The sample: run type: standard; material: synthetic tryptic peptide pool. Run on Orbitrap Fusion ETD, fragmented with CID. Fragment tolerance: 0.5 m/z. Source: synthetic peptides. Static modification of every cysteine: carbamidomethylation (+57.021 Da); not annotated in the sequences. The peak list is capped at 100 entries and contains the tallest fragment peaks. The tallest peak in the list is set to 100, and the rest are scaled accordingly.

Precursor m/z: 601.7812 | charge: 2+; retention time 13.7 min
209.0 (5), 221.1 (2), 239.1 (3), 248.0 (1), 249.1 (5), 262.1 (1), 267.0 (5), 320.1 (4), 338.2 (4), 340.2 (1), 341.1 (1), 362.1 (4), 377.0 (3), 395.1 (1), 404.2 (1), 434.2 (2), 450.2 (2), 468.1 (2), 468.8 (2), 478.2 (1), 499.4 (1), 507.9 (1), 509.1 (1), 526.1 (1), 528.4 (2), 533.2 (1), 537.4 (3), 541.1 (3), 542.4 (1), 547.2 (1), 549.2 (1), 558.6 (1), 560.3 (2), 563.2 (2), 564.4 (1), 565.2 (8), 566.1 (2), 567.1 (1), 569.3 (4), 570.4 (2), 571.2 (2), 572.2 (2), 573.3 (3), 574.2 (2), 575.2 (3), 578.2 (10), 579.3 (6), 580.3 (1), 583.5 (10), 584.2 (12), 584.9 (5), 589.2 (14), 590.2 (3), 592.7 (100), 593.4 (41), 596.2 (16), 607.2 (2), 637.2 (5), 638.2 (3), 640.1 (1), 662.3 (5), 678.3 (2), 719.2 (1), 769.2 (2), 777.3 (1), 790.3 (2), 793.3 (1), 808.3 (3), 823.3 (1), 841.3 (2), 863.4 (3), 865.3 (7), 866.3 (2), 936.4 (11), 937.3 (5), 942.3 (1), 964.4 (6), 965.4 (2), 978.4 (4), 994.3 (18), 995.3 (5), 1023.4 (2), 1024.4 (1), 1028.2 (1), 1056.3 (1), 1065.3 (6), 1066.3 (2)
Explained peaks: y3 (362.1); y5 (596.2); y7 (808.3); y8 (865.3); y9 (936.4); y10²⁺ (537.4); b2 (267.0); b3 (338.2); y5-H2O (578.2); b2-H2O (249.1); b3-H2O (320.1); b4-H2O (377.0); b6-H2O (589.2); a2 (239.1); p-H2O²⁺ (592.7); b6-H2O iso1 (590.2); y8 iso1 (866.3); y9 iso1 (937.3)
Peptide candidates:
  EHAGPDPHSQK	near certain, 99%
Modified residues: none | Calculated monoisotopic mass: 1201.5476 Da | Precursor error: +0.2 ppm | Backbone bonds with an ion: 6 of 10